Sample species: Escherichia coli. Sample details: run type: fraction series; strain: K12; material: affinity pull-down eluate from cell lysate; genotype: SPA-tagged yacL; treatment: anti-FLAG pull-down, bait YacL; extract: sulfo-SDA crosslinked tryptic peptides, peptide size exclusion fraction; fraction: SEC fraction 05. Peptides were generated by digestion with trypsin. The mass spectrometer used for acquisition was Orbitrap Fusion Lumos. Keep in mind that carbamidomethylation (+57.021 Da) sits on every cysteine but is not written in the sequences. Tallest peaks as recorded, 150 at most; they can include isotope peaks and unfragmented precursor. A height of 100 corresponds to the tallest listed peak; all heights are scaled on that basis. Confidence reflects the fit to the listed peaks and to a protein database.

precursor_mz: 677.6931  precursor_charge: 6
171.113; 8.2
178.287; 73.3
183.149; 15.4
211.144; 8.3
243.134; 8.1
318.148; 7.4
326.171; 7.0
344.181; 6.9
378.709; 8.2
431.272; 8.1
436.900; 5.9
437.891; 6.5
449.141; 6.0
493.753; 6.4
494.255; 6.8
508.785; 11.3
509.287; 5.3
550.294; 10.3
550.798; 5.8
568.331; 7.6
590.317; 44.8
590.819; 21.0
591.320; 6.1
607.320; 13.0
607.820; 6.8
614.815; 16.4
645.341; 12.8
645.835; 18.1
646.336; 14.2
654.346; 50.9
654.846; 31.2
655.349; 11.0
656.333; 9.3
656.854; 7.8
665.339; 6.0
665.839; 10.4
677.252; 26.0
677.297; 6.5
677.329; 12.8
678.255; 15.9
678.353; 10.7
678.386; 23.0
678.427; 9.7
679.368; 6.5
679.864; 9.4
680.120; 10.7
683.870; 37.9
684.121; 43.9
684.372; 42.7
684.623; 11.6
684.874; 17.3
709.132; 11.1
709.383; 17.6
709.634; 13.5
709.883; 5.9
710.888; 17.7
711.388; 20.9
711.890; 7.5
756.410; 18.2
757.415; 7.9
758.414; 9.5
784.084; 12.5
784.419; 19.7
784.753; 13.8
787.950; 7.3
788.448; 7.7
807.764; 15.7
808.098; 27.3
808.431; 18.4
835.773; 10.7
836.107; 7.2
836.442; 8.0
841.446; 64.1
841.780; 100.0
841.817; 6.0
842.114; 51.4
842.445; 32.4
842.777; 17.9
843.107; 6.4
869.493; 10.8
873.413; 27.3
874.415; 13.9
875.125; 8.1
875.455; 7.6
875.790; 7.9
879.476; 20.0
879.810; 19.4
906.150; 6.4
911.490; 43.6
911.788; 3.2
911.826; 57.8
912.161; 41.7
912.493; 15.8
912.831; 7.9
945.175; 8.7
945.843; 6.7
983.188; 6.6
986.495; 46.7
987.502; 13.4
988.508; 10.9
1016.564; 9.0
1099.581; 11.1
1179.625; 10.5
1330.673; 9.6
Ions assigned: b2 = 171.113, int. PI-CO = 183.149, int. PI = 211.144, int. IE = 243.134, b3 = 318.148, int. IET-H2O = 326.171, int. IET = 344.181, y7++ = 378.709, y4 = 431.272, b10++ = 493.753, b10++ isotope = 494.255, y9++ = 508.785, y9++ isotope = 509.287, b11++ = 550.294, b11++ isotope = 550.798, y5 = 568.331, y10++ = 590.317, y10++ isotope = 590.819, y10++ 2nd isotope = 591.320, b12++ = 614.815, y11-H2O++ = 645.341, y11-NH3++ = 645.835, y11-NH3++ isotope = 646.336, y11++ = 654.346, y11++ isotope = 654.846, y11++ 2nd isotope = 655.349, b13-H2O++ = 656.333, b13++ = 665.339, y12++ = 710.888, y12++ isotope = 711.388, y12++ 2nd isotope = 711.890, y7 = 756.410, y7 isotope = 757.415, y20+++ = 784.084, y20+++ isotope = 784.419, y20+++ 2nd isotope = 784.753, y21+++ = 807.764, y21+++ isotope = 808.098, y21+++ 2nd isotope = 808.431, y22+++ = 841.446, y22+++ isotope = 841.780, y22+++ 2nd isotope = 842.114, y22+++ 3rd isotope = 842.445, y8 = 869.493, b9 = 873.413, b9 isotope = 874.415, y24+++ = 911.490, y24+++ isotope = 911.826, y24+++ 2nd isotope = 912.161, y24+++ 3rd isotope = 912.493, y25+++ = 945.175, b10 = 986.495, b10 isotope = 987.502, b10 2nd isotope = 988.508, y9 = 1016.564, b11 = 1099.581, y10 = 1179.625
Possible identities:
  GLM(ox)AKPDGSIIETPITANFREGLNVLQYFISTHGARK - secure, 99%
Mods: oxidation on M3
Precursor error: -1.3 ppm
Matched intensity: 63%
Bonds covered: 18 of 36
Protein match: DNA-directed RNA polymerase subunit beta' (rpoC, P0A8T8)
Position in protein: 745-781
Precursor neutral mass: 4060.115 Da